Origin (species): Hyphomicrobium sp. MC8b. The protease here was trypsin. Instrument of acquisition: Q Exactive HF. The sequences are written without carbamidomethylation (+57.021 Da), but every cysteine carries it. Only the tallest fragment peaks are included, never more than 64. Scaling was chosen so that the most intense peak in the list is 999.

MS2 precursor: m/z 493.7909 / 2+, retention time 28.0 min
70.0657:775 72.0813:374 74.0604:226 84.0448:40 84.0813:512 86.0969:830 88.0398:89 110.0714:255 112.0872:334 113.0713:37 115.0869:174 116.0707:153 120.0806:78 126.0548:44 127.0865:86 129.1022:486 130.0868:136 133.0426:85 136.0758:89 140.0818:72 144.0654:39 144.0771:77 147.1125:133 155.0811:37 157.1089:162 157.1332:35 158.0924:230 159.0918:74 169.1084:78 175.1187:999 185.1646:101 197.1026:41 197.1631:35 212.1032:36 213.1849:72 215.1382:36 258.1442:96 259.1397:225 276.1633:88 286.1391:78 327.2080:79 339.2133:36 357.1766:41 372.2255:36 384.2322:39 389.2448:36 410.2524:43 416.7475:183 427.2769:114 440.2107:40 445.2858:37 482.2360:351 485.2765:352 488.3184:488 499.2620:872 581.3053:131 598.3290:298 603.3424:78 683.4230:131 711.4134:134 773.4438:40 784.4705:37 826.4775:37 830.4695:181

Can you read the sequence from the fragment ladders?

Precursor neutral mass is 985.567 Da (m/z 493.7909, charge state 2+).

Stepping through the y ions from the C-terminus, beginning from water plus a proton (19.018):
y1 175.1187: +156.1009 = R
y2 276.1633: +101.0446 = T
y3 389.2448: +113.0815 = L/I
y4 488.3184: +99.0736 = V
y5 603.3424: +115.0240 = D
y7 773.4438: +170.1014 = a gap consistent with A + V, or G + L/I
y8 830.4695: +57.0257 = G
Subtract the last y ion from the whole peptide (MH+): 156.11 = R

b ions in order from the N-terminus, measured from a proton (1.007):
b? 384.2322: +383.2249 = a gap, left open
b? 499.2620: +115.0298 = D
b? 598.3290: +99.0670 = V
b? 711.4134: +113.0844 = L/I
Remaining mass between the last b ion and MH+ - H2O: 257.15 = a gap consistent with E + K, or R + T

Reading, N- to C-terminus: RG[170.1014]DVLTR (unresolved stretches are given as masses). I and L are not distinguished.

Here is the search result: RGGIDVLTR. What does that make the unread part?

The gap of 170.1014 is GI, calculated 170.106.
Whole peptide: calculated 985.567 Da, measured 985.567.

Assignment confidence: confident
Identified fragments: immonium V (72.0813), immonium T (74.0604), immonium L/I (86.0969), immonium D (88.0398), immonium R-NH3 (112.0872), y1-H2O (157.1089), y1-NH3 (158.0924), y1 (175.1187), b2-NH3 (197.1026), int(LT) (215.1382), y2-NH3 (259.1397), y2 (276.1633), int(GID) (286.1391), y3-NH3 (372.2255), b4 (384.2322), y3 (389.2448), b5-NH3 (482.2360), precursor-NH3²⁺ (485.2765), y4 (488.3184), b5 (499.2620), b6-NH3 (581.3053), b6 (598.3290), y5 (603.3424), b7 (711.4134), y7 (773.4438), y8 (830.4695)